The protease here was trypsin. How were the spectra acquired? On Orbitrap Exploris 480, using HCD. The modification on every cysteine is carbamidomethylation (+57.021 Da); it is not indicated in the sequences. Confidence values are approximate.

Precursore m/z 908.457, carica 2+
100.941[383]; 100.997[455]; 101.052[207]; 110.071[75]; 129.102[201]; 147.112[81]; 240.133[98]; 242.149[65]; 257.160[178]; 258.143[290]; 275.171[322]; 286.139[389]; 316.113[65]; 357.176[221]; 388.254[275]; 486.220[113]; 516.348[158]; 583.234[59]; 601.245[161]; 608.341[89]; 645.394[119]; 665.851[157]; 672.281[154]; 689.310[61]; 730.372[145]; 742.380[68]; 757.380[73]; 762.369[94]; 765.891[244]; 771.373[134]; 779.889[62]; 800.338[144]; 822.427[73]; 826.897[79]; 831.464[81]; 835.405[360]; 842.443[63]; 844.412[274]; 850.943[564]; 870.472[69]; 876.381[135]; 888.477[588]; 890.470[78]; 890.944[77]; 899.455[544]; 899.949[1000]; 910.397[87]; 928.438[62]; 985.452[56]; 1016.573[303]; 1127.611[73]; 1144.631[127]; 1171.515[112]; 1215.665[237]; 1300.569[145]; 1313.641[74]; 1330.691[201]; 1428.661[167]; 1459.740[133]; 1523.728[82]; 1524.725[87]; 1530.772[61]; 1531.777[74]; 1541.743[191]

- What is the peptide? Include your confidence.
  DGLAEDAQKGGEEKLQK - confident

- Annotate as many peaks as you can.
  147.11 [y1] | 275.17 [y2] | 388.25 [y3] | 516.35 [y4] | 645.39 [y5] | 888.48 [y8] | 1016.57 [y9] | 1144.63 [y10] | 1215.67 [y11] | 608.34 [y11++] | 1330.69 [y12] | 665.85 [y12++] | 1459.74 [y13] | 730.37 [y13++] | 1530.77 [y14] | 765.89 [y14++] | 822.43 [y15++] | 850.94 [y16++] | 286.14 [b3] | 357.18 [b4] | 486.22 [b5] | 601.25 [b6] | 672.28 [b7] | 800.34 [b8] | 928.44 [b9] | 985.45 [b10] | 1171.52 [b12] | 1300.57 [b13] | 1428.66 [b14] | 1541.74 [b15] | 771.37 [b15++] | 835.41 [b16++] | 129.10 [y1-H2O] | 257.16 [y2-H2O] | 870.47 [y8-H2O] | 1127.61 [y10-NH3] | 757.38 [y14-NH3++] | 583.23 [b6-H2O] | 1523.73 [b15-H2O] | 1524.73 [b15-NH3] | 762.37 [b15-H2O++] | 826.90 [b16-NH3++] | 258.14 [a3] | 899.46 [p-H2O++] | 899.95 [p-NH3++] | 242.15 [internal LQ] | 316.11 [internal AED] | 1531.78 [y14 M+1]

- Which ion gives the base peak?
  m/z 899.949 is identified as p-NH3++, representing the whole peptide after loss of ammonia.

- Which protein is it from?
  Ribosome-recycling factor (frr, A0A6N2VAX6, Bacteroides intestinalis), residues 147 to 163.